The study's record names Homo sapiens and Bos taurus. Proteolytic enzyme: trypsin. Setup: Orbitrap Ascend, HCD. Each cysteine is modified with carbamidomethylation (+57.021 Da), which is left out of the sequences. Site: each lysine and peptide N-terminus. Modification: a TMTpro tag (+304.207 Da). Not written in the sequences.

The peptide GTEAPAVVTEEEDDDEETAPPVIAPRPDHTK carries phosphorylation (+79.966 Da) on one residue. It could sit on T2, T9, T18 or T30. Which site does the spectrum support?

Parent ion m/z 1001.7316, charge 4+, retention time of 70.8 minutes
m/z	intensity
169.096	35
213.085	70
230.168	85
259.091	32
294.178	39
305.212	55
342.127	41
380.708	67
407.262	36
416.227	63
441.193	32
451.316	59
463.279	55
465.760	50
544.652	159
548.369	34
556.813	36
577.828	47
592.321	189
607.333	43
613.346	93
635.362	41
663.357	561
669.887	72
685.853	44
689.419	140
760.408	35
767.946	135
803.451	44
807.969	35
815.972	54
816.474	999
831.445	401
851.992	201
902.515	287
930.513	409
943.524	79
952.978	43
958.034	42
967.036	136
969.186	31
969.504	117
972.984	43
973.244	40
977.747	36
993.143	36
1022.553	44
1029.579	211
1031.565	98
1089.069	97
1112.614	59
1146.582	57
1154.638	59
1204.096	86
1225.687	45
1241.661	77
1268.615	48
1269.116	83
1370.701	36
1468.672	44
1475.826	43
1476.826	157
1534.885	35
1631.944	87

The observation of b4 at 663.357, b6 at 831.445 and b7 at 930.513 is consistent with T9 and inconsistent with T2. With the modification on T9 there is a fit to y14²⁺ at 902.515, y15²⁺ at 967.036 and y16²⁺ at 1031.565; with it on T18 there is not. The ion evidence from y12²⁺ at 816.474, y13²⁺ at 851.992 and y14²⁺ at 902.515 matches a modified T9 and not a modification on T30. The modification sits at T9, so the peptide is GTEAPAVVT(ph)EEEDDDEETAPPVIAPRPDHTK.

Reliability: 99%
Marked peaks: int AP (169.096); int PD (213.085); int EE (259.091); int PPV (294.178); cleaved tag (305.212); int PPVI (407.262); y1 (451.316); b2 (463.279); y12³⁺ (544.652); y7²⁺ (577.828); b3 (592.321); y8²⁺ (613.346); a4 (635.362); b4 (663.357); y9²⁺ (669.887); y3 (689.419); b5 (760.408); y11²⁺ (767.946); a6 (803.451); y12²⁺ (816.474); b6 (831.445); y13²⁺ (851.992); y14²⁺ (902.515); b7 (930.513); y15-H2O²⁺ (958.034); y15²⁺ (967.036); y16-H2O²⁺ (1022.553); b8 (1029.579); y16²⁺ (1031.565); y17²⁺ (1089.069); b9-H3PO4 (1112.614); y18²⁺ (1146.582); y19²⁺ (1204.096); y8 (1225.687); b10-H3PO4 (1241.661); y20²⁺ (1268.615); y20²⁺ isotope (1269.116); b11-H3PO4 (1370.701); b11 (1468.672); y11 (1534.885); y12 (1631.944)